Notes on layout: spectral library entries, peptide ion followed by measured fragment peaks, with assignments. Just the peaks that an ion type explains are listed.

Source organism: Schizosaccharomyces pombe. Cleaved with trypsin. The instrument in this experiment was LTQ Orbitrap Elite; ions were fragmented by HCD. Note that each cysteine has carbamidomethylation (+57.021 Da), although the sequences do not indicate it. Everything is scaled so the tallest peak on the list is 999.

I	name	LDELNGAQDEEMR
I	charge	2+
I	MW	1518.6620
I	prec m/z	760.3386
# Product m/z	rel. int.	Annotation
175.119	97	y1
201.123	81	a2
215.139	48	int. EL-CO
225.124	15	int. EL-H2O
228.135	39	int. LN
229.118	420	b2
243.108	16	int. NGA
243.133	54	int. EL
245.077	116	int. DE
285.155	17	int. LNG
306.159	96	y2
330.165	46	a3
339.164	44	int. ELN-H2O
340.146	34	b3-H2O
357.176	31	int. ELN
358.160	867	b3
435.201	91	y3
443.249	89	a4
453.235	24	b4-H2O
471.245	183	b4
472.200	58	int. DELN
525.218	71	y9++
564.245	86	y4
567.271	25	b5-H2O
568.260	51	b5-NH3
572.752	28	y10-H2O++
573.248	46	y10-NH3++
581.763	58	y10++
585.288	106	b5
625.283	91	b6-NH3
637.277	40	y11-H2O++
642.308	34	b6
646.282	64	y11++
679.271	268	y5
694.785	14	y12-H2O++
695.279	55	y12-NH3++
696.319	50	b7-NH3
703.790	24	y12++
713.342	38	b7
751.331	154	prec-H2O++
751.825	165	prec-NH3++
789.315	31	y6-H2O
790.302	51	y6-NH3
807.330	500	y6
824.385	14	b8-NH3
878.368	236	y7
918.360	24	y8-NH3
935.388	872	y8
956.431	15	b9
1032.404	133	y9-NH3
1049.430	999	y9
1145.488	61	y10-NH3
1162.513	269	y10
1291.553	88	y11
Confidence in the match: 99%

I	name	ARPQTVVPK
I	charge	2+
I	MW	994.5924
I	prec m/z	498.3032
# Product m/z	rel. int.	Annotation
129.102	55	y1-H2O
147.113	54	y1
211.119	39	b2-NH3
226.155	119	y2-H2O
228.146	38	b2
244.166	964	y2
277.656	18	b5++
318.185	42	b6-H2O++
327.190	39	b6++
343.234	47	y3
376.725	32	b7++
425.251	12	b8++
489.790	11	prec-NH3++
525.304	14	int. PQTVV
536.292	17	b5-H2O
554.304	43	b5
625.380	20	a6
653.374	164	b6
724.448	158	a7
752.441	999	b7
768.461	50	y7
Confidence in the match: 99%